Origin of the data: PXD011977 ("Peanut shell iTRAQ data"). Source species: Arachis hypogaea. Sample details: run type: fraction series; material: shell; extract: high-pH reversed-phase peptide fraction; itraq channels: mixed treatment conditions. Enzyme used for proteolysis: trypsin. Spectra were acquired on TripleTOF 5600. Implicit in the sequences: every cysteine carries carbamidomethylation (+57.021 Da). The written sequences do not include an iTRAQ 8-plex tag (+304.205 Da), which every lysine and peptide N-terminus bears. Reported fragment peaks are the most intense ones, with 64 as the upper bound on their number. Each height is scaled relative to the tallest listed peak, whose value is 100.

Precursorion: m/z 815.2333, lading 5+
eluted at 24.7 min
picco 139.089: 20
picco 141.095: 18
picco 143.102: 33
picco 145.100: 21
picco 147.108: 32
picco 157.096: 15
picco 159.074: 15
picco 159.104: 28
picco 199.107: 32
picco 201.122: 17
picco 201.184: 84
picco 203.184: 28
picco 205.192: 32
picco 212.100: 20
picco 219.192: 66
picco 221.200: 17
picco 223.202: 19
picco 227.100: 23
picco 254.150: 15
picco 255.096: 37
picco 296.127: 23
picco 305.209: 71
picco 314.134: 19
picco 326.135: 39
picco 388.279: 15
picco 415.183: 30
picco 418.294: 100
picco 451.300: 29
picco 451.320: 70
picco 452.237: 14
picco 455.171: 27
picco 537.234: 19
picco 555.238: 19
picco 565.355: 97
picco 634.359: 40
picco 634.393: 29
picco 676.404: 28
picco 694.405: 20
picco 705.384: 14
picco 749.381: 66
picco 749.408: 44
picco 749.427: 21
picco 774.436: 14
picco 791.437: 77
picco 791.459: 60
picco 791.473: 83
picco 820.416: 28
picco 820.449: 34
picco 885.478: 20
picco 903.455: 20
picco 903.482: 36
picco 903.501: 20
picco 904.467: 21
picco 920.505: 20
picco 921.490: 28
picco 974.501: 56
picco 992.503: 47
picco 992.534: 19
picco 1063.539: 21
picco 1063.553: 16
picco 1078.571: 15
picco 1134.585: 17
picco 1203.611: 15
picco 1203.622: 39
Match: LSEN(+0.98)ATAAASIEVENKPSETSAIASAEPENK
Assignment confidence: probable
Chemical formula: C152[13C]21H287N44[15N]3O64 | Matched intensity: 40% | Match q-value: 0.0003 | Protein: HMA domain-containing protein (Ahy_B02g059710, A0A445AH09) | Protein positions: 83-113 | Species: Arachis hypogaea | Precursor neutral mass: 4071.130 Da
Labelled peaks: 296.127 (int(PSE-18)); 314.134 (int(PSE)); 415.183 (int(PSET)); 418.294 (b1); 451.320 (y1); 452.237 (y5-17^2); 565.355 (y2); 634.359 (b3); 676.404 (y3-18); 694.405 (y3); 749.408 (b4); 774.436 (y4-17); 791.459 (y4); 820.449 (b5); 903.482 (b6-18); 904.467 (b6-17); 920.505 (y5); 921.490 (b6); 974.501 (b7-18); 992.534 (b7); 1063.553 (b8); 1078.571 (y7); 1134.585 (b9); 1203.611 (b10-18)